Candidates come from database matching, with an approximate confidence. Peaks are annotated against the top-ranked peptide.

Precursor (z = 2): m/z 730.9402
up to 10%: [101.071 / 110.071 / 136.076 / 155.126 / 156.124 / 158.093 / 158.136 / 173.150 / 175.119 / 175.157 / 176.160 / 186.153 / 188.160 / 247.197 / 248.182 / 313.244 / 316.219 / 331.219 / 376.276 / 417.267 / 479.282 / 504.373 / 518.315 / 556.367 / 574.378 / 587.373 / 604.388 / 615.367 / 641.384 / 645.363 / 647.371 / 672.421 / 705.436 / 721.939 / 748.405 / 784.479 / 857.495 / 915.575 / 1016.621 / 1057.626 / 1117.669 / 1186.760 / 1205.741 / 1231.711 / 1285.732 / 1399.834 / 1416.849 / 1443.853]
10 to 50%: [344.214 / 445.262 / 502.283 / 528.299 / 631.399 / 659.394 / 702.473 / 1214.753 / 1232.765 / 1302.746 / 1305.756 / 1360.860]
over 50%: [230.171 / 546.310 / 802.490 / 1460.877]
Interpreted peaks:
  376.276 y1 +K(+229.16)
  604.388 y2 +K(+100.02)
  705.436 y3 +T
  802.490 y4 +P
  915.575 y5 +I
  1016.621 y6 +T
  1117.669 y7 +T
  344.214 b1 +(+229.16)-N
  445.262 b2 +T
  546.310 b3 +T
  659.394 b4 +I
  857.495 b6 +PT
  784.479 y4-H2O
  528.299 b3-H2O
  641.384 b4-H2O
  316.219 a1
  417.267 a2
  518.315 a3
  631.399 a4
  721.939 p-H2O²⁺
  1460.877 p
  230.171 cleaved tag
Top candidate: (+229.16)-NTTIPTK(+100.02)K(+229.16)
How sure: 90%
Mods: a TMT 6/10/11-plex tag on the N-terminus, succinylation on K7 and a TMT 6/10/11-plex tag on K8
Elemental formula: C59[13C]8H115N13[15N]2O20
Mass error: +0.4 ppm
Intensity explained: 66%
Cleavages seen: 7 of 7
Measured neutral mass: 1459.866 Da
Residues whose order the peaks leave open: none

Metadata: The sample is from Homo sapiens. The sample: strain: iPSC line with NKX2-1 GFP and SFTPC tdTomato reporters; material: iPSC-derived alveolar epithelial type 2 cells; genotype: doxycycline-inducible KRAS G12D in AAVS1; extract: whole proteome; tmt mix: doxycycline vs vehicle. The protein sample was treated with trypsin for digestion. What were the spectra measured on? Q Exactive HF-X. Note that fragments of known charge are reported as if singly charged.